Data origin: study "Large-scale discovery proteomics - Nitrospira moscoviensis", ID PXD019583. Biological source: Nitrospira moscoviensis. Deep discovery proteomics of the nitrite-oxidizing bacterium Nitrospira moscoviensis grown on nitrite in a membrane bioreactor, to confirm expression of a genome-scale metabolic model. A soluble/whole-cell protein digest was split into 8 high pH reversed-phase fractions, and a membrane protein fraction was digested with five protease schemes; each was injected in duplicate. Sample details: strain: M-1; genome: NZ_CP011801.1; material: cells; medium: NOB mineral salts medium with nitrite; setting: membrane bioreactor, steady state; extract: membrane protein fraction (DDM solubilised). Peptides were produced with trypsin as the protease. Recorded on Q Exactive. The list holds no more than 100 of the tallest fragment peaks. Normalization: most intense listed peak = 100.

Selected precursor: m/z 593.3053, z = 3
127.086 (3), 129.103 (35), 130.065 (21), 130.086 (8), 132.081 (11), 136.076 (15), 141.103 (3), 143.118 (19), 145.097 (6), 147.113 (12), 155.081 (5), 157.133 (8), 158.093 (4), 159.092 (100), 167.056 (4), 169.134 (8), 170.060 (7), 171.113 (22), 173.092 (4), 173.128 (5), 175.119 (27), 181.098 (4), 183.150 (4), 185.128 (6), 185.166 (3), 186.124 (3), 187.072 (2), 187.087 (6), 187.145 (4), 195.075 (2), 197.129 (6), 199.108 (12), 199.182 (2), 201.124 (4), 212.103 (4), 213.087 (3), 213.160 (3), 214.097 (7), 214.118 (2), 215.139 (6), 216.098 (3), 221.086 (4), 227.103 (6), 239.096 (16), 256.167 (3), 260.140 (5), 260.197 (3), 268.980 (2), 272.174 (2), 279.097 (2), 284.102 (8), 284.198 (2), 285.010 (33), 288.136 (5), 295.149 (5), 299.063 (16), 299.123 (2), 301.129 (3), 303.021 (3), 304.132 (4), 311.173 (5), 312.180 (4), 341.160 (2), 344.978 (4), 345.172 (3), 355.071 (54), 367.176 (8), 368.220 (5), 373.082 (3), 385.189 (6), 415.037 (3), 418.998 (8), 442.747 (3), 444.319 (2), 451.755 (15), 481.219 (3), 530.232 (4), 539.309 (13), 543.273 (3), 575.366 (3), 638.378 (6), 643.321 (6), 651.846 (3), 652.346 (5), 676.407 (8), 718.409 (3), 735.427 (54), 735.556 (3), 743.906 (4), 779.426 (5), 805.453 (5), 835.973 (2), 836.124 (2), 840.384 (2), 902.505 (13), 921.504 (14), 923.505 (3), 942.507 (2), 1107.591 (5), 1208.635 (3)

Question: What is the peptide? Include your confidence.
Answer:
  ATWNPTWWPVNIHR (near certain)

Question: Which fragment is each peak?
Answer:
- 159.092: immonium W
- 735.427: y6
- 175.119: y1
- 921.504: y7
- 539.309: y4
- 367.176: internal PTW-H2O
- 145.097: a2
- 638.378: y5
- 385.189: internal PTW
- 295.149: y2-NH3
- 1107.591: y8
- 311.173: y5-NH3^2
- 155.081: b2-H2O
- 368.220: y6^2
- 312.180: y2
- 173.092: b2
- 158.093: y1-NH3
- 718.409: y6-NH3
- 1208.635: y9
- 341.160: b3-H2O
- 840.384: b7-NH3

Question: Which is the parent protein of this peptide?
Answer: Uncharacterized protein (NITMOv2_0737, A0A0K2G889), residues 218 to 231.

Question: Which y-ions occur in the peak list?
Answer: y1, y2, y4, y5, y6, y7, y8 and y9.

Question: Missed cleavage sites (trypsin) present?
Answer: There are none.